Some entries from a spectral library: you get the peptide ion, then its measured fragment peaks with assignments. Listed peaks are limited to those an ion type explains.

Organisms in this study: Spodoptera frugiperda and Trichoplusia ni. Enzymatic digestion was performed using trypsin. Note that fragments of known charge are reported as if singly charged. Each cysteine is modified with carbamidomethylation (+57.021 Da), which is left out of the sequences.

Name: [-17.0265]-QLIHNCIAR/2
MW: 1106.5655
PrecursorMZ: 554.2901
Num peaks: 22
110.07 94 imm H
158.09 7 y1-NH3+
175.12 35 y1+
197.13 8 a2+
223.16 5 internal IH-CO
229.13 3 y2-NH3+
246.16 8 y2+
251.15 5 internal IH
252.11 10 internal HN
275.08 4 internal NC
359.24 5 y3+
447.27 11 a4+
475.27 11 b4+
519.27 20 y4+
589.31 5 b5+
616.29 7 y5-NH3+
633.31 65 y5+
749.34 6 b6+
753.35 12 y6-NH3+
770.37 100 y6+
883.46 9 y7+
1107.57 25 precursor+
Confidence in the match: confident, 99%

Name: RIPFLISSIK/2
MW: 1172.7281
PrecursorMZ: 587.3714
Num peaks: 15
129.10 2 y1-H2O+
130.09 2 y1-NH3+
147.11 7 y1+
260.20 2 y2+
434.26 2 y4+
578.38 1 precursor-H2O++
627.40 9 b5+
740.49 2 b6+
827.50 1 b7+
896.54 5 b8-H2O+
904.55 1 y8+
914.55 12 b8+
999.64 8 y9-H2O+
1027.64 3 b9+
1173.74 100 precursor+
Confidence in the match: confident, 99%